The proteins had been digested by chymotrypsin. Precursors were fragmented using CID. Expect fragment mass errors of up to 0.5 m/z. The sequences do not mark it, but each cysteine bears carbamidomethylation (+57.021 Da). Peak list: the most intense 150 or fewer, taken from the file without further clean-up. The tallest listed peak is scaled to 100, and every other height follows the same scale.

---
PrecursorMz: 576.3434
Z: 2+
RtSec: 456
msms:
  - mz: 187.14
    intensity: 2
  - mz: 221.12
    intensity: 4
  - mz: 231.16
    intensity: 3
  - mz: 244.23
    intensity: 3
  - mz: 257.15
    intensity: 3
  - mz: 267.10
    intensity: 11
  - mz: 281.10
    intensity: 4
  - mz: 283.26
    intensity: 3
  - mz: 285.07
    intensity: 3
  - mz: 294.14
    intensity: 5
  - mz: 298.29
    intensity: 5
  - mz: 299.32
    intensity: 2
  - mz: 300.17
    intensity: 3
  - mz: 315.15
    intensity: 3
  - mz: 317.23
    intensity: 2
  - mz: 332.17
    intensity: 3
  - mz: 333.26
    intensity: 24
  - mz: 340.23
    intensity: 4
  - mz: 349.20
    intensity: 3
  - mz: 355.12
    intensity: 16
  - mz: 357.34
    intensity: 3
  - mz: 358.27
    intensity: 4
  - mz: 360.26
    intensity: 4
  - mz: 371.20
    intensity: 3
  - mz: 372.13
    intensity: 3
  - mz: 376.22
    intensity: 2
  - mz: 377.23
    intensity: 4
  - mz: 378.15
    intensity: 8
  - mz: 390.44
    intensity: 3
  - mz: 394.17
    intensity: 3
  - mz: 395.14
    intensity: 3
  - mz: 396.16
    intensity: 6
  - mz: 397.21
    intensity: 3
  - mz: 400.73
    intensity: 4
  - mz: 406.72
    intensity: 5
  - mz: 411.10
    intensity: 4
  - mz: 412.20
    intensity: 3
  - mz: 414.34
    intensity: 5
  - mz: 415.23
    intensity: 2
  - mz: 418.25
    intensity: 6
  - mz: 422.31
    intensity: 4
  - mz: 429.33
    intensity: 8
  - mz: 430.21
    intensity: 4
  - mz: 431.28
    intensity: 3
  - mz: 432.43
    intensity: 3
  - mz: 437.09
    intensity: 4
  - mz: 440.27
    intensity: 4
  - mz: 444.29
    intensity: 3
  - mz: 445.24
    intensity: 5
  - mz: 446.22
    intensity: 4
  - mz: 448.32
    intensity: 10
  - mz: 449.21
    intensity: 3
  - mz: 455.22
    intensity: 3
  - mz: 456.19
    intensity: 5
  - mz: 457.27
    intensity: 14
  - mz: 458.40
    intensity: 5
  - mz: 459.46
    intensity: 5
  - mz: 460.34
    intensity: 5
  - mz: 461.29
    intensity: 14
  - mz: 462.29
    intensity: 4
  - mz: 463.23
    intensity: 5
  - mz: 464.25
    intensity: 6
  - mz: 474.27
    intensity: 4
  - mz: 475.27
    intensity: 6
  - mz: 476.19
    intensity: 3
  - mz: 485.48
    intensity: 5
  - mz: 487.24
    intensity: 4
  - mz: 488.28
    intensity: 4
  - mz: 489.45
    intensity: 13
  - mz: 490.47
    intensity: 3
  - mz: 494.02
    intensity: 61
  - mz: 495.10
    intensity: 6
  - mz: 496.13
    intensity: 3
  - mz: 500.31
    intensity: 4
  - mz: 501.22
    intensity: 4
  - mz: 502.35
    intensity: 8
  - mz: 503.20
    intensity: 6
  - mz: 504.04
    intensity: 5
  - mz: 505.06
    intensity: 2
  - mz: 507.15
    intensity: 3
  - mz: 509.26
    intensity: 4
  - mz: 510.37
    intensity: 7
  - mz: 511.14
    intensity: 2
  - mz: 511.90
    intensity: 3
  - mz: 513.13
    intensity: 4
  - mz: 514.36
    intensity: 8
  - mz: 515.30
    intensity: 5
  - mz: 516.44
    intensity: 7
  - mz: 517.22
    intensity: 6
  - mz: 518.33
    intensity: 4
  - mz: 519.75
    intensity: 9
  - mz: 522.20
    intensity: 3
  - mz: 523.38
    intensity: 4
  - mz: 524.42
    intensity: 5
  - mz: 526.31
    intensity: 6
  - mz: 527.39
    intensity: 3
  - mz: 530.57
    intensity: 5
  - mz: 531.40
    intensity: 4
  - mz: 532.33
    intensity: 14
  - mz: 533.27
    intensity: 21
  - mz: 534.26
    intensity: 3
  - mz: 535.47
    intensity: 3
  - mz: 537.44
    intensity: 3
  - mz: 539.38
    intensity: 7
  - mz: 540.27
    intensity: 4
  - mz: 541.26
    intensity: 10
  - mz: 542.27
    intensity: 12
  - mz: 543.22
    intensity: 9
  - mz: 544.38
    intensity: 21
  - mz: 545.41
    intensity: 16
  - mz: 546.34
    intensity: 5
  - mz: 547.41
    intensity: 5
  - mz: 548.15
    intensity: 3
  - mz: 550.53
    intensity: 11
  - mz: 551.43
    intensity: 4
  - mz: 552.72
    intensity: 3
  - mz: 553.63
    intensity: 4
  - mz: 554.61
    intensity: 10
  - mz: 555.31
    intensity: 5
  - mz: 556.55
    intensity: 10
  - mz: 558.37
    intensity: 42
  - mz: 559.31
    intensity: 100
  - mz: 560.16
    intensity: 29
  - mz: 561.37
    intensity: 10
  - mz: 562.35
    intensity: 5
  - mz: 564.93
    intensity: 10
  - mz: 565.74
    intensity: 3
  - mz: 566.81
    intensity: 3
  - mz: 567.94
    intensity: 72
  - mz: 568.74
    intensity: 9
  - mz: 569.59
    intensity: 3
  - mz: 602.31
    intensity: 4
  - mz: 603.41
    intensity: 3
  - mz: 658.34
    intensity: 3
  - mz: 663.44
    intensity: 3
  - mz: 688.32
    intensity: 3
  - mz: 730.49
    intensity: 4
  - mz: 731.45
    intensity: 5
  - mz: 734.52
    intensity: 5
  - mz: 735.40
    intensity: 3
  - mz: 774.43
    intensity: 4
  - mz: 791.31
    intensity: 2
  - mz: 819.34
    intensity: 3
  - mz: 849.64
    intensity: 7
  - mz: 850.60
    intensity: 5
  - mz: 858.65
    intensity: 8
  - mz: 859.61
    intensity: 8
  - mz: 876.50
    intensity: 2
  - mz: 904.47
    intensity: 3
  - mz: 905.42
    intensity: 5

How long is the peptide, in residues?
A total of 10 residues.

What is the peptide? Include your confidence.
SSKDAIKKKF (99%)

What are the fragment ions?
y2 at 294.14 | y3 at 422.31 | y4 at 550.53 | y6 at 734.52 | b4 at 418.25 | b6 at 602.31 | b7 at 730.49 | b9(2+) at 494.02 | y4-H2O at 532.33 | y8(2+) or b5 at 489.45 | y4-NH3 or y9(2+) at 533.27 | y4 13C at 551.43

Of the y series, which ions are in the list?
y2, y3, y4 and y6.

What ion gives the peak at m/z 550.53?
At m/z 550.53: y4, corresponding to the last 4 residues (KKKF), charge 1+.

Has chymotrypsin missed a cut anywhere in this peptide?
It has none.